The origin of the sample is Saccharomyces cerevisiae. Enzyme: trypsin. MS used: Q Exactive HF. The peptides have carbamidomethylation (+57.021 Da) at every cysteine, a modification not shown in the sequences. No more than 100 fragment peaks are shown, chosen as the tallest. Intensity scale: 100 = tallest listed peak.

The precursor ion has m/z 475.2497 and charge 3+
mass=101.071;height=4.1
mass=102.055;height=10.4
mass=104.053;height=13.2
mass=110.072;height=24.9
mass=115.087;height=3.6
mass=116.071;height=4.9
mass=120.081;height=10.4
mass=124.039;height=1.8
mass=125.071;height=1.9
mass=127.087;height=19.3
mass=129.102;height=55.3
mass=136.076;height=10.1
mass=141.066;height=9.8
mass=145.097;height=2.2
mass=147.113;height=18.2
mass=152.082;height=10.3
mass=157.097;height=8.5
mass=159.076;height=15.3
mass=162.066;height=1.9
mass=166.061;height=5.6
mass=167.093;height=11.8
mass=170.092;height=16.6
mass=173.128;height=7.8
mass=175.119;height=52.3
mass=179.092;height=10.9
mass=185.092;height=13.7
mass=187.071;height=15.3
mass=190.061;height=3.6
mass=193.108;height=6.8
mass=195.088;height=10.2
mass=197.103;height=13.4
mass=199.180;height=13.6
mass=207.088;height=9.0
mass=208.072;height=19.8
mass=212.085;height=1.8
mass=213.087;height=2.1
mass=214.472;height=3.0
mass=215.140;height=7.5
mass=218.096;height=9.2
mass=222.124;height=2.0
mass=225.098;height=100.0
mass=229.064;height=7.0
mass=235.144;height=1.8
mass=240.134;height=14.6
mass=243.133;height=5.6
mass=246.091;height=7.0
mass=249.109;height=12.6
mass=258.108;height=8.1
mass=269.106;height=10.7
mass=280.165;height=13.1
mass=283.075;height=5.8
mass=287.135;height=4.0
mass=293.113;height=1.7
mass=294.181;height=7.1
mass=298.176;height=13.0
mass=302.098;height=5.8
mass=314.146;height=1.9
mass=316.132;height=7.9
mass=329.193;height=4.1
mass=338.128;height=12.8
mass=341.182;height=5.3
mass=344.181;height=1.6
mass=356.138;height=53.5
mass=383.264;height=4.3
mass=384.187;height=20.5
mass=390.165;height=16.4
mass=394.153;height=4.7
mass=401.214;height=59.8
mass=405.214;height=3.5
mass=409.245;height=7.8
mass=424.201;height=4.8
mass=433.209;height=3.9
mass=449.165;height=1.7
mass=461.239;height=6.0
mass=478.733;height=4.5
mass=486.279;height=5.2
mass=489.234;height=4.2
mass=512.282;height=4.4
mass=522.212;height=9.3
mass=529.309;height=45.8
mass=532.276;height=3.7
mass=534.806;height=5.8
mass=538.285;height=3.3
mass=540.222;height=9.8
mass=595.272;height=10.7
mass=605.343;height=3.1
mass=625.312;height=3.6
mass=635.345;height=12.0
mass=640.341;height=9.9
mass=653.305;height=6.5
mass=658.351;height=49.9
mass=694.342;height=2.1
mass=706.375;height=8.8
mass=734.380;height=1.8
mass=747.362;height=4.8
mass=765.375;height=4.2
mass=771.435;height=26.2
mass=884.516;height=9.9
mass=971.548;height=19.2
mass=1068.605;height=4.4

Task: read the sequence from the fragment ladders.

With m/z 475.2497 and charge 3+, the precursor has a neutral mass of 1422.727 Da.

y series, read from the C-terminus, starting from water plus a proton (19.018):
y1 175.119: +156.101 = R
y3 401.214: +226.095 = maybe E + P; order not shown
y4 529.309: +128.095 = K
y5 658.351: +129.042 = E
y6 771.435: +113.084 = L/I
y7 884.516: +113.081 = L/I
y8 971.548: +87.032 = S
y9 1068.605: +97.057 = P
From the final y ion to the whole peptide (MH+): 355.13 = residues left unassigned

b fragments, read from the N-terminus, starting with one proton (1.007):
b2 225.098: +224.091 = maybe H + S; order not shown
b3 356.138: +131.040 = M
b5 540.222: +184.084 = maybe P + S; order not shown
b6 653.305: +113.083 = L/I

Result: [gap 224.091]MPSLLEK[gap 226.095]R, incomplete where a mass is shown. Read L as L or I.

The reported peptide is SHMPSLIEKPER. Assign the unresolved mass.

Gap 224.091 -> SH (224.091)
Gap 226.095 -> PE (226.095)
Calculated mass 1422.729 Da; observed 1422.727 Da.

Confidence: near certain, 99%
Peak labels: 175.119 -> y1, 401.214 -> y3, 529.309 -> y4, 658.351 -> y5, 771.435 -> y6, 884.516 -> y7, 971.548 -> y8, 486.279 -> y8++, 1068.605 -> y9, 534.806 -> y9++, 225.098 -> b2, 356.138 -> b3, 540.222 -> b5, 653.305 -> b6, 625.312 -> b11++, 287.135 -> y2-NH3, 384.187 -> y3-NH3, 512.282 -> y4-NH3, 640.341 -> y5-H2O, 207.088 -> b2-H2O, 338.128 -> b3-H2O, 218.096 -> b4-H2O++, 522.212 -> b5-H2O, 197.103 -> a2, 157.097 -> internal PS-CO, 185.092 -> internal PS, 215.140 -> internal IE-CO, 243.133 -> internal IE, 269.106 -> internal HM, 280.165 -> internal PSL-H2O, 298.176 -> internal PSL, 316.132 -> internal MPS, 102.055 -> imm. E, 104.053 -> imm. M, 110.072 -> imm. H